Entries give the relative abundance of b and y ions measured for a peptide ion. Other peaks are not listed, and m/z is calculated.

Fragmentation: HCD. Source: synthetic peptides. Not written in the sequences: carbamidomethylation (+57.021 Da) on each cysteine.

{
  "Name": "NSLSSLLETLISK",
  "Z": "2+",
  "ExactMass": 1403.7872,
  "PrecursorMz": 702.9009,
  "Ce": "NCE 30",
  "ions": [[147.113,13,"y1"],[202.082,100,"b2"],[234.145,64,"y2"],[315.166,99,"b3"],[347.229,36,"y3"],[402.198,17,"b4"],[402.247,1,"y7++"],[460.313,22,"y4"],[489.230,2,"b5"],[561.361,36,"y5"],[602.314,4,"b6"],[690.403,48,"y6"],[715.398,2,"b7"],[803.487,68,"y7"],[916.571,27,"y8"],[945.489,2,"b9"],[1003.603,44,"y9"],[1090.635,95,"y10"],[1203.719,22,"y11"],[1290.751,2,"y12"]]
}

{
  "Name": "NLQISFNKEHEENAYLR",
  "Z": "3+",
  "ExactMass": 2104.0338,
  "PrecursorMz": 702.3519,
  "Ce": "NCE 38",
  "ions": [[175.119,46,"y1"],[228.134,34,"b2"],[288.203,13,"y2"],[356.193,46,"b3"],[451.266,16,"y3"],[516.249,24,"y8++"],[522.303,15,"y4"],[636.346,35,"y5"],[644.818,19,"y10++"],[701.839,21,"y11++"],[765.389,43,"y6"],[775.373,15,"y12++"],[818.889,46,"y13++"],[875.431,24,"y14++"],[894.432,57,"y7"],[939.461,6,"y15++"],[1031.490,100,"y8"],[1160.533,52,"y9"],[1288.628,10,"y10"],[1402.671,9,"y11"],[1636.771,2,"y13"]]
}

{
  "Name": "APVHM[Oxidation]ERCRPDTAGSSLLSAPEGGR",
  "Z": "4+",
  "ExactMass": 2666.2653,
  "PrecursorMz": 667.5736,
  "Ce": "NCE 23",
  "ions": [[175.119,2,"y1"],[258.132,30,"y5++"],[289.162,5,"y3"],[293.651,4,"y6++"],[337.167,3,"y7++"],[393.709,3,"y8++"],[418.204,3,"y4"],[515.257,100,"y5"],[586.294,20,"y6"],[590.267,5,"b16+++"],[601.312,5,"y13++"],[627.961,11,"b17+++"],[665.656,12,"b18+++"],[673.326,60,"y7"],[683.311,4,"b11++"],[694.667,20,"b19+++"],[709.350,3,"y15++"],[755.023,3,"y21+++"],[786.410,14,"y8"],[841.380,6,"b15++"],[884.896,31,"b16++"],[941.438,67,"b17++"],[997.980,11,"b18++"],[1041.496,4,"b19++"],[1077.015,9,"b20++"]]
}

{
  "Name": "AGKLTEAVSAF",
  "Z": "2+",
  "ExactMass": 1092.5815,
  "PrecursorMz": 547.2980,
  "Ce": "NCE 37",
  "ions": [[129.066,1,"b2"],[166.086,100,"y1"],[237.123,31,"y2"],[257.161,7,"b3"],[300.671,1,"b6++"],[324.155,4,"y3"],[336.190,4,"b7++"],[370.245,13,"b4"],[429.240,2,"b9++"],[471.293,7,"b5"],[600.335,18,"b6"],[671.372,41,"b7"],[770.441,9,"b8"],[857.473,5,"b9"],[928.510,1,"b10"]]
}

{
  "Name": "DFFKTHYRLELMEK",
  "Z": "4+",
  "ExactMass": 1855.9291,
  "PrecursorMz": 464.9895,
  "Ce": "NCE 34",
  "ions": [[147.113,58,"y1"],[263.103,18,"b2"],[406.882,6,"y9+++"],[407.196,11,"y3"],[410.171,1,"b3"],[440.564,8,"y10+++"],[459.758,6,"y7++"],[483.262,22,"y11+++"],[484.254,3,"b11+++"],[520.280,9,"y4"],[532.285,97,"y12+++"],[541.289,29,"y8++"],[581.308,16,"y13+++"],[609.819,28,"y9++"],[649.323,2,"y5"],[660.342,100,"y10++"],[669.336,15,"b10++"],[724.390,26,"y11++"],[725.878,18,"b11++"],[762.407,3,"y6"],[791.398,2,"b12++"],[797.924,4,"y12++"],[1081.571,3,"y8"]]
}

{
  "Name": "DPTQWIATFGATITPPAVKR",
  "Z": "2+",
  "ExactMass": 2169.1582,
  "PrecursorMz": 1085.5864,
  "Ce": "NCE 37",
  "ions": [[175.119,26,"y1"],[213.087,22,"b2"],[314.135,19,"b3"],[442.193,54,"b4"],[628.273,76,"b5"],[667.425,74,"y6"],[741.357,21,"b6"],[768.473,33,"y7"],[982.604,34,"y9"],[1053.641,26,"y10"],[1110.663,90,"y11"],[1257.731,56,"y12"],[1358.779,64,"y13"],[1429.816,100,"y14"],[1542.900,43,"y15"]]
}

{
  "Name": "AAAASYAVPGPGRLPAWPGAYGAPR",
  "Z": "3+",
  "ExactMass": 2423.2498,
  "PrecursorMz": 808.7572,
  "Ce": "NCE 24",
  "ions": [[143.081,2,"b2"],[175.119,2,"y1"],[214.119,6,"b3"],[285.156,4,"b4"],[372.188,2,"b5"],[394.706,4,"y8++"],[535.251,4,"b6"],[563.294,3,"y5"],[571.791,1,"y11++"],[606.288,7,"b7"],[628.333,2,"y12++"],[634.331,5,"y6"],[641.849,1,"b14++"],[705.357,10,"b8"],[783.420,3,"y15++"],[788.405,8,"y8"],[802.409,2,"b9"],[811.931,3,"y16++"],[860.458,100,"y17++"],[909.992,13,"y18++"],[931.489,1,"b20++"],[945.510,16,"y19++"],[974.484,1,"y9"],[1027.042,7,"y20++"],[1070.558,9,"y21++"],[1106.077,2,"y22++"],[1142.574,3,"y11"]]
}

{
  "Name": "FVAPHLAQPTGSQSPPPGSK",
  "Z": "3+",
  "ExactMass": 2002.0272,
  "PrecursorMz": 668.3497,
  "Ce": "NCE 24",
  "ions": [[147.113,6,"y1"],[243.140,2,"y5++"],[247.144,21,"b2"],[291.166,2,"y3"],[291.666,9,"y6++"],[318.181,7,"b3"],[335.182,5,"y7++"],[388.219,9,"y4"],[399.211,3,"y8++"],[432.740,8,"b8++"],[481.266,5,"b9++"],[485.272,14,"y5"],[521.762,2,"y11++"],[531.790,12,"b10++"],[552.293,2,"b5"],[560.301,7,"b11++"],[570.288,44,"y12++"],[582.325,72,"y6"],[603.817,10,"b12++"],[634.318,2,"y13++"],[665.377,4,"b6"],[667.846,100,"b13++"],[669.357,61,"y7"],[711.362,19,"b14++"],[736.414,6,"b7"],[794.908,7,"y16++"],[797.415,11,"y8"],[843.434,9,"y17++"],[864.473,41,"b8"],[878.952,22,"y18++"],[884.447,8,"y9"],[885.452,3,"b18++"],[928.487,3,"y19++"],[928.968,5,"b19++"],[941.469,22,"y10"],[1042.516,3,"y11"],[1062.573,5,"b10"],[1119.595,3,"b11"],[1139.569,9,"y12"],[1206.627,5,"b12"]]
}